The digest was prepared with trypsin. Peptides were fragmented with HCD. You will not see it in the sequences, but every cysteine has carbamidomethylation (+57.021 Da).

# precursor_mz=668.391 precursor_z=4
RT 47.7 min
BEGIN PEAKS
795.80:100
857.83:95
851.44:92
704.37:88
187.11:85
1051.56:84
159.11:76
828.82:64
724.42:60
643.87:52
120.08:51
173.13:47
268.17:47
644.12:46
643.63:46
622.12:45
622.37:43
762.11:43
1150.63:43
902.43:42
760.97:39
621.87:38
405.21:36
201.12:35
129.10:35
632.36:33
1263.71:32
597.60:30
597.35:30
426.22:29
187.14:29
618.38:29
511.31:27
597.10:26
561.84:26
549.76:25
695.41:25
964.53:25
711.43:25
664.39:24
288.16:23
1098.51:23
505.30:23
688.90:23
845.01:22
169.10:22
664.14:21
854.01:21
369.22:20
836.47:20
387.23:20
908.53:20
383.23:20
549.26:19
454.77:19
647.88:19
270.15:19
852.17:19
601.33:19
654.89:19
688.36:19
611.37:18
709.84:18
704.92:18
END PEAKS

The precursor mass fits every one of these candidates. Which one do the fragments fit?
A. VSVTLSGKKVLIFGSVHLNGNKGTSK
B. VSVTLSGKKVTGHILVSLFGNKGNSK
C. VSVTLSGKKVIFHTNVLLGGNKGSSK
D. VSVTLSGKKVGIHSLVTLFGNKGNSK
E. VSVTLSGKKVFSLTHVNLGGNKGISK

It is B, VSVTLSGKKVTGHILVSLFGNKGNSK. Tally of matched b and y ions: 9 for A, 22 for B, 9 for C, 15 for D and 9 for E.

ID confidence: 99%
Peak annotations: 405.21 is y4, 704.37 is y7 +GNK, 851.44 is y8 +F, 426.22 is y8^2+, 964.53 is y9 +L, 1051.56 is y10 +S, 1150.63 is y11 +V, 1263.71 is y12 +L, 632.36 is y12^2+, 688.90 is y13^2+ +I, 836.47 is y16^2+ +TGH, 695.41 is y20^3+, 724.42 is y21^3+ +S, 762.11 is y22^3+ +L, 795.80 is y23^3+ +T, 597.10 is y23^4+, 828.82 is y24^3+ +V, 621.87 is y24^4+, 857.83 is y25^3+ +S, 643.63 is y25^4+, 187.11 is b2 +VS, 387.23 is b4 +VT, 647.88 is b13^2+, 760.97 is b15^2+ +IL, 854.01 is b17^2+ +VS, 129.10 is y1-18, 169.10 is b2-18, 268.17 is b3-18, 369.22 is b4-18, 845.01 is b17-18^2+, 159.11 is a2, 664.14 is parent-17^4+, 173.13 is int. VT-28, 201.12 is int. VT, 270.15 is int. SVT-18, 288.16 is int. SVT, 120.08 is imm(F), 597.35 is y23^4+ iso1, 597.60 is y23^4+ iso2, 622.12 is y24^4+ iso1, 622.37 is y24^4+ iso2, 643.87 is y25^4+ iso1, 644.12 is y25^4+ iso2, 664.39 is parent-17^4+ iso1